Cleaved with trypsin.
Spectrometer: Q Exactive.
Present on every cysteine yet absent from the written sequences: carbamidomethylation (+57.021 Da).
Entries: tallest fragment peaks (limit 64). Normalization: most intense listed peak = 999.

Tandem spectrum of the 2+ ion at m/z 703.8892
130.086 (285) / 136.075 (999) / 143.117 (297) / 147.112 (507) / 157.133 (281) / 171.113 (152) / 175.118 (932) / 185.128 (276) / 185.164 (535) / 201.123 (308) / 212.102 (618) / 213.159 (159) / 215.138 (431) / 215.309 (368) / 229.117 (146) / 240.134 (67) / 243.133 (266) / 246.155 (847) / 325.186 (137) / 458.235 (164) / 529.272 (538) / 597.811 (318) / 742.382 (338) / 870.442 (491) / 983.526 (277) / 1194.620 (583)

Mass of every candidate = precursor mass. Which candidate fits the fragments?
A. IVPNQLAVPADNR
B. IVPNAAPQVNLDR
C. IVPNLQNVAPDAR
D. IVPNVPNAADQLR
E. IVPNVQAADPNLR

Selected: C, IVPNLQNVAPDAR. How many b and y ions does each candidate match? 6 for A, 5 for B, 10 for C, 5 for D and 5 for E.

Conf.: 0.99
Interpreted peaks:
175.118	y1+
246.155	y2+
458.235	y4+
529.272	y5+
742.382	y7+
870.442	y8+
983.526	y9+
1194.620	y11+
597.811	y11++
213.159	b2+
185.164	a2+
143.117	internal VA-CO
171.113	internal VA
212.102	internal PN
325.186	internal PNL